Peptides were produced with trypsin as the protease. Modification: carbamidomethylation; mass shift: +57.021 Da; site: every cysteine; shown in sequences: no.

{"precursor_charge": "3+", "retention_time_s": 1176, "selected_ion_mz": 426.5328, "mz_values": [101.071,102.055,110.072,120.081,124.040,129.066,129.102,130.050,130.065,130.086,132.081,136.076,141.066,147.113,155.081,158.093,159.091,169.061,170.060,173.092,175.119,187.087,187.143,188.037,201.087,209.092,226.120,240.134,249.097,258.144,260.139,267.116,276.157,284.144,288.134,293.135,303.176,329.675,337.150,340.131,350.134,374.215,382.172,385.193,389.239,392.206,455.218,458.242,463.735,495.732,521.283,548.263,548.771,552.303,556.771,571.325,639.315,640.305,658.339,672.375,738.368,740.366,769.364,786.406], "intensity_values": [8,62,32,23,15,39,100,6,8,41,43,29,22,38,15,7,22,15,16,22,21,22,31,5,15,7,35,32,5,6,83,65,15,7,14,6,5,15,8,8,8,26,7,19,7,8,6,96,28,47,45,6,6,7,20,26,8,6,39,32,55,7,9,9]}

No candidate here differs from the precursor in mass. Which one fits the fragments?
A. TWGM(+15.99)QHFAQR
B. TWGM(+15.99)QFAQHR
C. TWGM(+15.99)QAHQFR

A: TWGM(+15.99)QHFAQR. Matched b and y ions: 9 for A, 6 for B and 6 for C.

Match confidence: 99%
Interpreted peaks:
260.14  a2
495.73  y8(2+)
521.28  y4
658.34  y5
110.07  Imm-H
463.74  y8-64(2+)
374.22  y3
120.08  Imm-F
159.09  Imm-W
175.12  y1
385.19  y6-17(2+)
329.68  y5(2+)
288.13  b2
786.41  y6
101.07  Imm-Q
158.09  y1-17
303.18  y2